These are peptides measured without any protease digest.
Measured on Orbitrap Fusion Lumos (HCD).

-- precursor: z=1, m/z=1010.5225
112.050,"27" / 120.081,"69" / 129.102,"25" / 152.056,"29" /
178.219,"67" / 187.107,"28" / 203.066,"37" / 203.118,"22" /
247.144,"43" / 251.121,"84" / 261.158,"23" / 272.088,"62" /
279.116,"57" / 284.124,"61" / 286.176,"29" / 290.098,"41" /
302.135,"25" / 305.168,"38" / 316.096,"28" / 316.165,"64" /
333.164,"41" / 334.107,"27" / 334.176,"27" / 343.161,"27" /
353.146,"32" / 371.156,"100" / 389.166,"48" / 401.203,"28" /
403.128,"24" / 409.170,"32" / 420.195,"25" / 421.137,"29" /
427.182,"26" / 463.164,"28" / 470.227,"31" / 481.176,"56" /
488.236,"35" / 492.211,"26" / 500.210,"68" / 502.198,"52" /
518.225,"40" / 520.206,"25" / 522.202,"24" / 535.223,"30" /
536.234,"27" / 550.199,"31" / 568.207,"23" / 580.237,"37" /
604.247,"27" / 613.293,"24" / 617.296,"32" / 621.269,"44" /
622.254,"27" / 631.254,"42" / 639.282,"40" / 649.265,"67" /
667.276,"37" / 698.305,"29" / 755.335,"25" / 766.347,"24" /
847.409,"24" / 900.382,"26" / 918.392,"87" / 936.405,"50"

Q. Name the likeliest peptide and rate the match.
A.
  FMSDSVVLL - 99%

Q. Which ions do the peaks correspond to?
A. 120.08 immonium F, 251.12 a2, 279.12 b2, 463.16 b4-H2O, 481.18 b4, 550.20 b5-H2O, 568.21 b5, 639.28 a6, 649.27 b6-H2O, 667.28 b6, 766.35 b7